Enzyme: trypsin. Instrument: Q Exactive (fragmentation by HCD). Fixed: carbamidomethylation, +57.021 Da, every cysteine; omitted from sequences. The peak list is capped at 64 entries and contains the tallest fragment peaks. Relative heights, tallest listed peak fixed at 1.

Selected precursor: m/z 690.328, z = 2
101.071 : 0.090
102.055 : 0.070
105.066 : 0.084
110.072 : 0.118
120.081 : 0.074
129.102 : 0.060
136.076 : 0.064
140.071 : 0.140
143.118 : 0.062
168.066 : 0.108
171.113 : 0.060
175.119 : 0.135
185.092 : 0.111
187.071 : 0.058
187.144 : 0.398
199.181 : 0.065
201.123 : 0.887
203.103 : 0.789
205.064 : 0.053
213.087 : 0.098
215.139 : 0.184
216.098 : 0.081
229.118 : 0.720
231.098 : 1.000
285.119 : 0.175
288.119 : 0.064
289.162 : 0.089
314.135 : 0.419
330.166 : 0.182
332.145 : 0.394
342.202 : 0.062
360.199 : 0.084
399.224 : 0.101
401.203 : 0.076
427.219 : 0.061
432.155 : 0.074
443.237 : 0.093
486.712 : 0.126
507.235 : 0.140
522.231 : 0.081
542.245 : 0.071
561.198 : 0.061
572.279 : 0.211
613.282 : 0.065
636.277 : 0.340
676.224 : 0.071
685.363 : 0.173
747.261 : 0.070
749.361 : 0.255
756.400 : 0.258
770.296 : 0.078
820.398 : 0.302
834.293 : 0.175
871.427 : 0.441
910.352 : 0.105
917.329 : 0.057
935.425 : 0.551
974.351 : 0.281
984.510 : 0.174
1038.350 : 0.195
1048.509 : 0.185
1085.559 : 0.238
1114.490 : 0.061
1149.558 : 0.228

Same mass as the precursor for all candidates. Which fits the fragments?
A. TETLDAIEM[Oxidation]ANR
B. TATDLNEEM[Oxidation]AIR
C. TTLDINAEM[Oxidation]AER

Best fit: A
Matched b and y ions stand at 12 for A, 1 for B and 3 for C.

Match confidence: confident
Annotation: 102.055 imm E; 175.119 y1+; 187.071 int(DA); 187.144 int(TL-CO); 201.123 int(LD-CO); 203.103 a2+; 213.087 b2-H2O+; 215.139 int(TL); 229.118 int(LD); 231.098 b2+; 289.162 y2+; 314.135 b3-H2O+; 330.166 int(TLD); 332.145 b3+; 360.199 y3+; 401.203 int(TLDA); 427.219 b4-H2O+; 443.237 y4-CH4SO+; 507.235 y4+; 542.245 b5-H2O+; 572.279 y5-CH4SO+; 613.282 b6-H2O+; 636.277 y5+; 685.363 y6-CH4SO+; 749.361 y6+; 756.400 y7-CH4SO+; 820.398 y7+; 871.427 y8-CH4SO+; 935.425 y8+; 984.510 y9-CH4SO+; 1048.509 y9+; 1085.559 y10-CH4SO+; 1149.558 y10+